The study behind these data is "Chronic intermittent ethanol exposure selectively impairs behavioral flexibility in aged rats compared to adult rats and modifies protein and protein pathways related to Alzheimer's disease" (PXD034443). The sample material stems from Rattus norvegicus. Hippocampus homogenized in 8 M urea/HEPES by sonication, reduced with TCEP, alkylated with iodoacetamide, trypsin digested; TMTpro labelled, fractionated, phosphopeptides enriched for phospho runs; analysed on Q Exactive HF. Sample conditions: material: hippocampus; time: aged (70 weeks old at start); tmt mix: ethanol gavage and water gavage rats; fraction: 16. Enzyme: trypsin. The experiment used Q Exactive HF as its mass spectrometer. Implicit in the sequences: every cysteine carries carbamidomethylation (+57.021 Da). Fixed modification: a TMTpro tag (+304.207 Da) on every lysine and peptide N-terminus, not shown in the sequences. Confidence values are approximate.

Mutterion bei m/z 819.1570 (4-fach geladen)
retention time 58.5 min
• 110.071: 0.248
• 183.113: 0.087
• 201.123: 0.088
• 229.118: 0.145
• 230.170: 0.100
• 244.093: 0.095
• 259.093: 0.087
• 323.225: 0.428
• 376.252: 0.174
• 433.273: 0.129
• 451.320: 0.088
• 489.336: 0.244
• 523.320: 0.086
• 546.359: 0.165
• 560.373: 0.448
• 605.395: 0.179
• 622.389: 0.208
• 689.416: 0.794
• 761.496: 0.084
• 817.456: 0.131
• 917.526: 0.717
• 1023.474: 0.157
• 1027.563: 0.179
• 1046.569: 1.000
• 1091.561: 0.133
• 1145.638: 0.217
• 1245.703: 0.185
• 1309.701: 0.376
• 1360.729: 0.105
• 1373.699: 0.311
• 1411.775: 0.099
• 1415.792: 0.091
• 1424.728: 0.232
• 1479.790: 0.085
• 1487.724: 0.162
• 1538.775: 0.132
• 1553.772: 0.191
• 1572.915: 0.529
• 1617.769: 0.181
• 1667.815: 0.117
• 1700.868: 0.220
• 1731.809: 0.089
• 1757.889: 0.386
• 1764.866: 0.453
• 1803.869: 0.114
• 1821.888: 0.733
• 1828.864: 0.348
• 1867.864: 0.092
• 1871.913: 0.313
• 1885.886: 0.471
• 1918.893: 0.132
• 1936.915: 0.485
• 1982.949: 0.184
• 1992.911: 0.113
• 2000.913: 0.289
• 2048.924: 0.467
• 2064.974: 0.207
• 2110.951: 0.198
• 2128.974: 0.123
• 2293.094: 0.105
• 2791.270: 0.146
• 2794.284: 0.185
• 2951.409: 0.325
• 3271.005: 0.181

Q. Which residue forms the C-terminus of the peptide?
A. Lysine, symbol K.

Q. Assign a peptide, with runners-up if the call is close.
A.
1. ALAEEVEVQDGPNEDGNM[+15.9949]FM[+15.9949]RPGK, probability 99%

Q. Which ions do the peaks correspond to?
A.
451.320	y1
605.395	y3
761.496	y4
1373.699	y9
1617.769	y11
1731.809	y12
1828.864	y13
1885.886	y14
2000.913	y15
2128.974	y16
376.252	b1
489.336	b2
560.373	b3
689.416	b4
917.526	b6
1046.569	b7
1145.638	b8
1309.701	y9-CH4SO
1424.728	y10-CH4SO
1553.772	y11-CH4SO
1667.815	y12-CH4SO
1764.866	y13-CH4SO
1821.888	y14-CH4SO
1867.864	y14-H2O
1936.915	y15-CH4SO
2064.974	y16-CH4SO
2110.951	y16-H2O
2293.094	y18-CH4SO

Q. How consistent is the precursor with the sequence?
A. Computed m/z 819.1557, giving +1.5 ppm error.

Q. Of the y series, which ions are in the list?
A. y1, y3, y4, y9, y11, y12, y13, y14, y15 and y16.

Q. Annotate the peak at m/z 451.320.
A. The identity of the m/z 451.320 peak is y1: the last residue (K), charge 1+.

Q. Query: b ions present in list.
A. b1, b2, b3, b4, b6, b7 and b8.